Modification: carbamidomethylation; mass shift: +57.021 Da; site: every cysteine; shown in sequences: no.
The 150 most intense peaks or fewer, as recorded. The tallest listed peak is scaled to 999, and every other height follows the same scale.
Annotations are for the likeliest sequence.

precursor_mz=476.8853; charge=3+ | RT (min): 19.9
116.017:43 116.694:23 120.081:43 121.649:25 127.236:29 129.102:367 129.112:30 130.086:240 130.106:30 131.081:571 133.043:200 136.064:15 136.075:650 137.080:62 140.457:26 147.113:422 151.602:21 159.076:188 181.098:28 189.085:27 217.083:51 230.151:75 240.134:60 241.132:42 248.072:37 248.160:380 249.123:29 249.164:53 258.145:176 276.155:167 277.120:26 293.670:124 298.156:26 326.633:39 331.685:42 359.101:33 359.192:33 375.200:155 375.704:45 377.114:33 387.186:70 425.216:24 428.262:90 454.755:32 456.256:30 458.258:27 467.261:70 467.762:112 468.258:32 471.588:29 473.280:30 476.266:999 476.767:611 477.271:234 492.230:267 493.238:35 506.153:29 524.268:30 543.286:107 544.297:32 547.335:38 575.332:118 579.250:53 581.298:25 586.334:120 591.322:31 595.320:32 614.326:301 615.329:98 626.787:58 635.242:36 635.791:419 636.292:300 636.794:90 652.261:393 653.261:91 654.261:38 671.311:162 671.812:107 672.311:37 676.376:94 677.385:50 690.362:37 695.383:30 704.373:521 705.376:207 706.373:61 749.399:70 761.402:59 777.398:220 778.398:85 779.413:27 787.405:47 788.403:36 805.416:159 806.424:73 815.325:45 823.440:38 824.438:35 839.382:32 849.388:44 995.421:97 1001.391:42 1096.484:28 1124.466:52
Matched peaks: y1 +K at 147.11; y2 +E at 276.16; y4 +SE at 492.23; y5 +C at 652.26; y5^2 at 326.63; y6 +Y at 815.33; y8 +DA at 1001.39; y9^2 +R at 579.25; y10^2 +L at 635.79; y11^2 +A at 671.31; b2 +SA at 159.08; b4 +LR at 428.26; b5 +D at 543.29; b6 +A at 614.33; y1-18 at 129.10; y1-17 at 130.09; y2-18 at 258.15; y3-18 at 387.19; y10-18^2 at 626.79; a2 at 131.08; a6 at 586.33; internal-SE-28 at 189.09; internal-SE at 217.08; internal-CS at 248.07; internal-CSE-18 at 359.10; internal-CSE at 377.11; internal-ALRD at 456.26; internal-CSEE at 506.15; Imm-R at 129.11; Imm-C(cam) at 133.04; Imm-Y at 136.08; y1-18 isotope at 130.11; Imm-Y isotope at 137.08; y4 isotope at 493.24; b6 isotope at 615.33; y10^2 isotope at 636.29; y10^2 2nd isotope at 636.79; y5 isotope at 653.26; y5 2nd isotope at 654.26; y11^2 isotope at 671.81; y11^2 2nd isotope at 672.31
Proposed peptide: SALRDAYCSEEK, very high, 99%
Modified residues: only the fixed ones
Backbone bonds with an ion: 10 of 11
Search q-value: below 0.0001
Measured neutral mass: 1427.634 Da
Stretches of unproven order: S9-E10

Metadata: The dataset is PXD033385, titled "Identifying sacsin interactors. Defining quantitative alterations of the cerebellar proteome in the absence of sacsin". Species listed for the study: Homo sapiens and Mus musculus. The sample: strain: C57BL/6; material: cerebellum; genotype: wild type; extract: whole tissue lysate (8 M urea); method: Orbitrap Exploris 480. Digest: trypsin. The method of fragmentation was HCD.